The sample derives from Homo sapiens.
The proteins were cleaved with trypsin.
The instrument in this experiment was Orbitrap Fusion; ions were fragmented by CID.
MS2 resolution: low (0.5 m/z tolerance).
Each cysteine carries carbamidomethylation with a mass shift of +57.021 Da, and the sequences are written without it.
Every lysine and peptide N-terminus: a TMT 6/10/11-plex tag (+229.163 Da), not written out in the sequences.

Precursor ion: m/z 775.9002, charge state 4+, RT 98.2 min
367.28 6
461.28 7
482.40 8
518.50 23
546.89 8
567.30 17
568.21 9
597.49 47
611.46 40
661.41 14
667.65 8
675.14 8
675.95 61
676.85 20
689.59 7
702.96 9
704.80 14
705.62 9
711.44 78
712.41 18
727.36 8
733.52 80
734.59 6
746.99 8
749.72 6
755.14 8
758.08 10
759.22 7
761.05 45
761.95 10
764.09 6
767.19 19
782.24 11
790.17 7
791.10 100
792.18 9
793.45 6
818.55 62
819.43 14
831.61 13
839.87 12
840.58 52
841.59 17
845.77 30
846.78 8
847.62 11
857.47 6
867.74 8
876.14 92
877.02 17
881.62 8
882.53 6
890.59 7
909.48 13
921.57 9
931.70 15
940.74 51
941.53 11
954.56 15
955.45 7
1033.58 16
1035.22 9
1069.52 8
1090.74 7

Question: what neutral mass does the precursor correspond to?
It is 3099.572 Da, since (m/z − 1.00728) × 4 gives that value.

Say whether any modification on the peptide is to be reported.
No, none to report.

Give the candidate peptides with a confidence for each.
  HAEPEQNWEAVDGSQTETEKK (secure)

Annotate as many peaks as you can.
| m/z | ion |
|---|---|
| 733.52 | y2 |
| 482.40 | y4++ |
| 546.89 | y5++ |
| 597.49 | y6++ |
| 661.41 | y7++ |
| 791.10 | y10++ |
| 840.58 | y11++ |
| 876.14 | y12++ |
| 940.74 | y13++ |
| 1033.58 | y14++ |
| 689.59 | y14+++ |
| 1090.74 | y15++ |
| 567.30 | b3 |
| 793.45 | b5 |
| 921.57 | b6 |
| 461.28 | b6++ |
| 518.50 | b7++ |
| 611.46 | b8++ |
| 675.95 | b9++ |
| 711.44 | b10++ |
| 761.05 | b11++ |
| 818.55 | b12++ |
| 890.59 | b14++ |
| 954.56 | b15++ |
| 1069.52 | b17++ |
| 568.21 | b3 isotope |
| 734.59 | y2 isotope |